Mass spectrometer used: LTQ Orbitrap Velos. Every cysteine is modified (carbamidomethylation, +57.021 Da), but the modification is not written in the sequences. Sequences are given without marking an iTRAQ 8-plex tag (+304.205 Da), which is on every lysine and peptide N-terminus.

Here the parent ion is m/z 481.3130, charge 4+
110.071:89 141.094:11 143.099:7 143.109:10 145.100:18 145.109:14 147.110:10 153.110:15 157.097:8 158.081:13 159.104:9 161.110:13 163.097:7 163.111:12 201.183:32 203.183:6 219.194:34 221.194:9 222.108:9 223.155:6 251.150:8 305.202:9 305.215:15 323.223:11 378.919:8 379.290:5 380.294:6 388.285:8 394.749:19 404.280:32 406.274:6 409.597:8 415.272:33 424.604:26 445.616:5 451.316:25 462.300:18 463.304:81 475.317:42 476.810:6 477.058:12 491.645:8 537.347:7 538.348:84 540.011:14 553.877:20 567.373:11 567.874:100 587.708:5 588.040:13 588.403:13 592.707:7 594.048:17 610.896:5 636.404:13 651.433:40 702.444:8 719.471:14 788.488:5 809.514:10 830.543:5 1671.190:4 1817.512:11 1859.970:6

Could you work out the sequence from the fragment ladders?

At charge 4+, a precursor m/z of 481.3130 gives a neutral mass of 1921.223 Da.

y ladder from the C-terminus, baseline water + proton = 19.018:
y1 451.316: +432.298 = K(+304.21)
y2 538.348: +87.032 = S
y3 651.433: +113.085 = L/I
y4 788.488: +137.055 = H
Spacing between the final y ion and MH+: 1133.74 = an unassigned stretch

b series from the N-terminal end, starting value H+ (1.007):
b1 404.280: +403.273 = V with the terminal +304.21
b2 475.317: +71.037 = A
b3 588.403: +113.086 = L/I
b4 702.444: +114.041 = N

Joining the ladders at b 702.444 and y 788.488: 432.31 = K(+304.21)

For the matched peptide, VAINKHLSK, the calculated mass is 1921.224 Da. The mass differences alone cannot distinguish L from I.

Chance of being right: 99%
Annotation: 110.07: imm H, 223.16: HL-CO internal, 251.15: HL internal, 305.22: cleaved tag, 394.75: y4^2+, 404.28: b1, 424.60: b6^3+, 445.62: y6^3+, 451.32: y1, 462.30: b7^3+, 475.32: b2, 476.81: p-H2O^4+, 477.06: p-NH3^4+, 538.35: y2, 567.87: b5^2+, 588.40: b3, 610.90: y5^2+, 636.40: b6^2+, 651.43: y3, 702.44: b4, 788.49: y4